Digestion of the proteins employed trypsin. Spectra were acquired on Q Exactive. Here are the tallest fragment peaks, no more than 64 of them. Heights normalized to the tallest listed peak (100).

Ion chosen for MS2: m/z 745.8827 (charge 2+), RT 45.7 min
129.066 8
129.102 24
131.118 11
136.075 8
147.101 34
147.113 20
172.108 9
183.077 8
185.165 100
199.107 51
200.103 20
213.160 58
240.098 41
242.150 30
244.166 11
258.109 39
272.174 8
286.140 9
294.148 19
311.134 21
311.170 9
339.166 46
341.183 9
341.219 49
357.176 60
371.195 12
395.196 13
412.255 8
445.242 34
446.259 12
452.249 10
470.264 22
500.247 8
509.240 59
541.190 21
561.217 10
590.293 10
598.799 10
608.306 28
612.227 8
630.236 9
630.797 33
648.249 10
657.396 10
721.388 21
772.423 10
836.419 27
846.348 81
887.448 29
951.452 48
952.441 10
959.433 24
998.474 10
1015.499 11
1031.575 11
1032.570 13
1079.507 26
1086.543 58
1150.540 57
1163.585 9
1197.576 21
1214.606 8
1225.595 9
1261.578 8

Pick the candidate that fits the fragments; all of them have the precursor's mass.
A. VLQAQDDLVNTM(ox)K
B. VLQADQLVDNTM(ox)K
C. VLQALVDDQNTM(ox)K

A, sequence VLQAQDDLVNTM(ox)K. b and y ions matched to peaks: 13 for A, 10 for B and 9 for C.

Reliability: 99%
Labelled peaks: 129.102 (y1-H2O), 147.113 (y1), 185.165 (a2), 213.160 (b2), 294.148 (y2), 341.219 (b3), 395.196 (y3), 412.255 (b4), 445.242 (y4-CH4SO), 509.240 (y4), 590.293 (y5-H2O), 608.306 (y5), 630.797 (y11-H2O(2+)), 657.396 (y6-CH4SO), 721.388 (y6), 772.423 (y7-CH4SO), 836.419 (y7), 887.448 (y8-CH4SO), 951.452 (y8), 1015.499 (y9-CH4SO), 1079.507 (y9), 1086.543 (y10-CH4SO), 1150.540 (y10), 1214.606 (y11-CH4SO), 1261.578 (y11-NH3)